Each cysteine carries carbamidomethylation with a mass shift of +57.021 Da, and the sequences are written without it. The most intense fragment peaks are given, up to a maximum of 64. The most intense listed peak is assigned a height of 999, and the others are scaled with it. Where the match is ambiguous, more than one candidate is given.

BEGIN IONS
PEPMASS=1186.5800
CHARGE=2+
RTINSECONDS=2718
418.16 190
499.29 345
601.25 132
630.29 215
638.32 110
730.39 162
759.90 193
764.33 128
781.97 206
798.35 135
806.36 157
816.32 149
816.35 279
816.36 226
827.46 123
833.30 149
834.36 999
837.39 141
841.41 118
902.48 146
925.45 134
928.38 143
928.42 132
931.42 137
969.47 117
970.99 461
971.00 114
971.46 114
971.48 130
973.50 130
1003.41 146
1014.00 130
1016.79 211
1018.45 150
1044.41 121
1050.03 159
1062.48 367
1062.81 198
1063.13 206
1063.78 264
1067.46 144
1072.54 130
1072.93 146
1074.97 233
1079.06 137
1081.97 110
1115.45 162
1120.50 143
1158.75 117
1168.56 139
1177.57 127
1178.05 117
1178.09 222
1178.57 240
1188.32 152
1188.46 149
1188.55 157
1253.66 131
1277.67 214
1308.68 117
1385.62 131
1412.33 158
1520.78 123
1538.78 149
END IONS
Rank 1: SEGSAPFSAPSTPSPAPFSAPSAPK
How sure: fairly high
Modifications: none; Formula: C106H158N26O36; Theoretical neutral mass: 2371.1332 Da; Error: +5.2 ppm; Matched intensity: 29%; Cleavages seen: 7 of 24; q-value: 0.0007; Source protein: GTP-binding protein (NEF87_003621, A0ABY6HUZ5); Location: 261-285; Protein's organism: Candidatus Lokiarchaeum; Precursor neutral mass: 2371.145 Da; Order not shown by the fragments: S1-G3, S4-A5, P6-A9, P13-A20, P21-K25
Annotated peaks:
499.29,y5
806.36,a9
816.35,b9-H2O
834.36,b9
931.42,b10
970.99,y20²⁺
1018.45,b11
1050.03,y22²⁺
1177.57,prec-H2O²⁺
1178.05,prec-NH3²⁺
1253.66,y13
1520.78,y16-H2O
1538.78,y16

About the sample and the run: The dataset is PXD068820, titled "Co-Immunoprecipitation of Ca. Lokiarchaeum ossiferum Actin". The origin of the sample is Candidatus Lokiarchaeum ossiferum. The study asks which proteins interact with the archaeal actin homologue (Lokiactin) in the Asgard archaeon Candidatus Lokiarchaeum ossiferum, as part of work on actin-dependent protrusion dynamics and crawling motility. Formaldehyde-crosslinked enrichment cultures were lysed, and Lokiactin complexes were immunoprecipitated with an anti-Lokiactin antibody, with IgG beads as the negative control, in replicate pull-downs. Sample details: material: formaldehyde-crosslinked cell lysate; treatment: anti-Lokiactin antibody pull-down; extract: immunoprecipitation, on-bead digest. Digestion protease: trypsin. Spectra from timsTOF HT.